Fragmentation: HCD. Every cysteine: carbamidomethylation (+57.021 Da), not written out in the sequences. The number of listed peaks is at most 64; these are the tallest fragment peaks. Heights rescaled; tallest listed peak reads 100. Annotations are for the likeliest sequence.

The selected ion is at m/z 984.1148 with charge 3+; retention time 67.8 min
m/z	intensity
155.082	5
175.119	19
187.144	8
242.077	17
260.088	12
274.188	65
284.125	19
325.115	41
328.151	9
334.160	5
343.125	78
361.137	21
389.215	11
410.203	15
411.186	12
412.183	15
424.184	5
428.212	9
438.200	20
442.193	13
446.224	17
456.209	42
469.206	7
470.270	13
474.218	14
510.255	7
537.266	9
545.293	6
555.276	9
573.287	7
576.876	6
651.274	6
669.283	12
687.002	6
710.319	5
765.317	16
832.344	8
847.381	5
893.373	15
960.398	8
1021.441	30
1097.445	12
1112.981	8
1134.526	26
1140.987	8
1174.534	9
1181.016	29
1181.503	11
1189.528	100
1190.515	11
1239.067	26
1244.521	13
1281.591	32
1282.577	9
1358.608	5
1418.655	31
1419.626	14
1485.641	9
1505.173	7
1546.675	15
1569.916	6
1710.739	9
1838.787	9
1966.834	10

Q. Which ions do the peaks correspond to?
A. y1 (175.119) | y2 (274.188) | y3 (389.215) | y6 (765.317) | y7 (893.373) | y8 (1021.441) | y9 (1134.526) | y10 (1281.591) | y11 (1418.655) | y14 (1838.787) | y16 (1966.834) | y19²⁺ (1140.987) | y20²⁺ (1189.528) | y21²⁺ (1239.067) | b3 (260.088) | b4 (361.137) | b5 (474.218) | b6 (573.287) | y20-NH3²⁺ (1181.016) | b3-H2O (242.077) | b4-H2O (343.125) | b5-H2O (456.209) | b6-H2O (555.276) | a5 (446.224) | a6 (545.293) | PG internal (155.082) | PGE internal (284.125) | PGEQ internal (412.183) | PGEQG internal (469.206)

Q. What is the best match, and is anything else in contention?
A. DGSTIVPGEQGAEYQHFIQQCTDDVR
Confidence in the match: 0.99

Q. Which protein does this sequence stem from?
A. Coactosin-like protein (COTL1, Q14019), residues 32 to 57.

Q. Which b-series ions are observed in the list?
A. b3, b4, b5 and b6.

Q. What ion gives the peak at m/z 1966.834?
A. m/z 1966.834 is y16: the last 16 residues (GAEYQHFIQQCTDDVR), charge 1+.